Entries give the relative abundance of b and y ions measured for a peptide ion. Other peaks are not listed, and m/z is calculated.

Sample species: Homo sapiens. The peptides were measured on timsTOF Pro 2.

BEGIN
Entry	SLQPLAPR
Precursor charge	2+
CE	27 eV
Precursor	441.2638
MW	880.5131
Ion m/z | Intensity | ion
----- | ----- | -----
272.172 | 6 | y2
329.182 | 24 | b3
343.209 | 26 | y3
426.235 | 13 | b4
456.293 | 26 | y4
553.346 | 100 | y5
681.404 | 16 | y6
END

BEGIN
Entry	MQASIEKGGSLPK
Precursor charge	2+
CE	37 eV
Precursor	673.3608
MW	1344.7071
Ion m/z | Intensity | ion
----- | ----- | -----
244.166 | 85 | y2
260.106 | 100 | b2
331.143 | 50 | b3
357.250 | 6 | y3
418.175 | 67 | b4
444.282 | 25 | y4
501.303 | 13 | y5
531.260 | 22 | b5
558.325 | 59 | y6
660.302 | 22 | b6
686.420 | 67 | y7
788.397 | 6 | b7
815.462 | 82 | y8
845.419 | 5 | b8
902.440 | 18 | b9
928.546 | 43 | y9
989.472 | 34 | b10
1015.578 | 76 | y10
1086.615 | 92 | y11
1102.556 | 33 | b11
1214.674 | 7 | y12
END

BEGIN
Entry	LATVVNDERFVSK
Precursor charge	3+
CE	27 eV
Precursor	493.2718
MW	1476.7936
Ion m/z | Intensity | ion
----- | ----- | -----
234.145 | 92 | y2
286.176 | 61 | b3
383.216 | 59 | y6(2+)
440.730 | 49 | y7(2+)
497.751 | 100 | y8(2+)
547.285 | 46 | y9(2+)
596.820 | 20 | y10(2+)
636.383 | 22 | y5
647.344 | 33 | y11(2+)
682.862 | 11 | y12(2+)
765.425 | 45 | y6
880.452 | 29 | y7
994.495 | 21 | y8
1093.564 | 26 | y9
1192.632 | 29 | y10
1293.680 | 20 | y11
END

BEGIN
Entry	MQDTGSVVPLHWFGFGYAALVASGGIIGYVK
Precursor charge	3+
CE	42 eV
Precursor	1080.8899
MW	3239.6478
Ion m/z | Intensity | ion
----- | ----- | -----
579.350 | 16 | y5
692.434 | 73 | y6
749.456 | 30 | y7
806.477 | 15 | y8
893.509 | 70 | y9
964.546 | 16 | y10
997.467 | 60 | b18(2+)
1032.985 | 59 | b19(2+)
1089.527 | 32 | b20(2+)
1139.062 | 44 | b21(2+)
1176.699 | 67 | y12
1218.096 | 59 | b23(2+)
1246.607 | 69 | b24(2+)
1261.683 | 100 | y24(2+)
1318.773 | 41 | y14
1354.734 | 36 | y26(2+)
1491.282 | 16 | y29(2+)
END

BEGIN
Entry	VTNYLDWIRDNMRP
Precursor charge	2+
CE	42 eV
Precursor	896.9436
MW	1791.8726
Ion m/z | Intensity | ion
----- | ----- | -----
403.212 | 100 | y3
478.230 | 66 | b4
517.255 | 68 | y4
632.282 | 48 | y5
1087.547 | 11 | y8
1161.605 | 12 | b9
1276.632 | 37 | b10
END